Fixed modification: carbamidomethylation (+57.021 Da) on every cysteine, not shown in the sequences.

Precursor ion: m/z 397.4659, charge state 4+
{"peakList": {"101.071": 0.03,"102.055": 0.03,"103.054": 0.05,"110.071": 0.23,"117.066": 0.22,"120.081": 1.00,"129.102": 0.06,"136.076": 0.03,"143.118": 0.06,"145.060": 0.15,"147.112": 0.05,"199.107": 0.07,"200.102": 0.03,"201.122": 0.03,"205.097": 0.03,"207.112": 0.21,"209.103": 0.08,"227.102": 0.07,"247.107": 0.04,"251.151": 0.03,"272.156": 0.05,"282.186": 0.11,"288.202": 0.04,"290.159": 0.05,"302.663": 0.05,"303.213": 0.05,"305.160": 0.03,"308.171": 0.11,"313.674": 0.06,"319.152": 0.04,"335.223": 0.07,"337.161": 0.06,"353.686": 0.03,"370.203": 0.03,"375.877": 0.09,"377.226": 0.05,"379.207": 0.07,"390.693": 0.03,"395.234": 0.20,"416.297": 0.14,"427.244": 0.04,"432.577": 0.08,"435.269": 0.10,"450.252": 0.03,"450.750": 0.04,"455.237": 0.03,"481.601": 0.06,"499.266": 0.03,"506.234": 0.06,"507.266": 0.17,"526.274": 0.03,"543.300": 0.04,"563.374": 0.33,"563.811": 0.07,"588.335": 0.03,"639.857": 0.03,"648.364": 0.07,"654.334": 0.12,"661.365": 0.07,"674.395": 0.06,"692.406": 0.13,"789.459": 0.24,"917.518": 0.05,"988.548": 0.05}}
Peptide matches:
* GSFGLHAQPEFLRK: 0.99
Modifications: none; Formula: C73H111N21O19; Calculated monoisotopic mass: 1585.8365 Da; Explained intensity: 64%; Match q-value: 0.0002; From protein: Membrane-associated phosphatidylinositol transfer protein 3 (PITPNM3, Q9BZ71); Residues: 906-919; Organism: Homo sapiens; Precursor neutral mass: 1585.834 Da
Marked peaks: 120.081 is F immonium, 789.459 is y6, 110.071 is H immonium, 117.066 is a2, 395.234 is y6++, 145.060 is b2, 416.297 is y3, 692.406 is y5, 308.171 is int(GLH), 282.186 is y4++, 375.877 is y9+++, 432.577 is y11+++, 209.103 is int(HA), 199.107 is int(PE-CO), 227.102 is int(PE), 379.207 is int(GLHA), 648.364 is y11++, 481.601 is y12+++, 129.102 is y1-H2O, 674.395 is y5-H2O, 337.161 is int(HAQ), 988.548 is y8, 147.112 is y1, 917.518 is y7, 303.213 is y2, 450.750 is y7-NH3++, 205.097 is int(FG), 200.102 is int(AQ), 455.237 is int(FGLH), 390.693 is b8-H2O++, 102.055 is E immonium, 251.151 is int(LH), 101.071 is Q immonium

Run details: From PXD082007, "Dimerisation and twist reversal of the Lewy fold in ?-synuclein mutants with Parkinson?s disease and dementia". Sample organism: Homo sapiens. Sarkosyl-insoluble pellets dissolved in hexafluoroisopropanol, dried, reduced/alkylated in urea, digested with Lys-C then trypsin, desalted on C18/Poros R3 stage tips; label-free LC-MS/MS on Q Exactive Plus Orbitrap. The sample: material: brain; extract: sarkosyl-insoluble fraction; method: label-free LC-MS/MS, Q Exactive Plus. The digest was prepared with trypsin. Dissociation method: HCD.